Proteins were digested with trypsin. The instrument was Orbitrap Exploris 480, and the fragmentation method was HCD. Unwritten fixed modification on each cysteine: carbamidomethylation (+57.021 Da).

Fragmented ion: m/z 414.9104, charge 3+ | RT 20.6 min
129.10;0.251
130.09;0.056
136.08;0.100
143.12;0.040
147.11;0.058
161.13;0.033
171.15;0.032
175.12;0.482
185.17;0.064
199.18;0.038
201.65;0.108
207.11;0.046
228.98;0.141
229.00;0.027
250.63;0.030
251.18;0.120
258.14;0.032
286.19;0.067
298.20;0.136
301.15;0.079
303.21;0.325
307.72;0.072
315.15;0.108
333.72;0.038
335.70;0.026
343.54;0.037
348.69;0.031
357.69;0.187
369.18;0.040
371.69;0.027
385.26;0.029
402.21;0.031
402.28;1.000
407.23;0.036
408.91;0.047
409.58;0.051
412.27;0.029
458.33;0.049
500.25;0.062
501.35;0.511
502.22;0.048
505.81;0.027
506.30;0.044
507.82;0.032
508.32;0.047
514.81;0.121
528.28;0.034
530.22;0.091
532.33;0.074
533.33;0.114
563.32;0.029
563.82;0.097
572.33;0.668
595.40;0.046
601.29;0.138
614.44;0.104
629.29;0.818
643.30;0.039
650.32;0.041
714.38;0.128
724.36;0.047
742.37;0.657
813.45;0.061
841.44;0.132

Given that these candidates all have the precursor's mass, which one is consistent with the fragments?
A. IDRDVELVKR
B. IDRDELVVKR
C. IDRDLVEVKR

B, IDRDELVVKR. Matched b and y ions by option: 7 for A, 15 for B and 7 for C.

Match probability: 99%
Interpreted peaks: 175.12: y1 | 201.65: y3 2+ | 250.63: b4 2+ | 251.18: y4 2+ | 286.19: y2-NH3 | 303.21: y2 | 307.72: y5 2+ | 315.15: b5 2+ | 371.69: b6 2+ | 385.26: y3-NH3 | 402.28: y3 | 408.91: precursor-H2O 3+ | 500.25: b4 | 501.35: y4 | 601.29: a5 | 614.44: y5 | 629.29: b5 | 714.38: a6 | 724.36: b6-H2O | 742.37: b6 | 813.45: a7 | 841.44: b7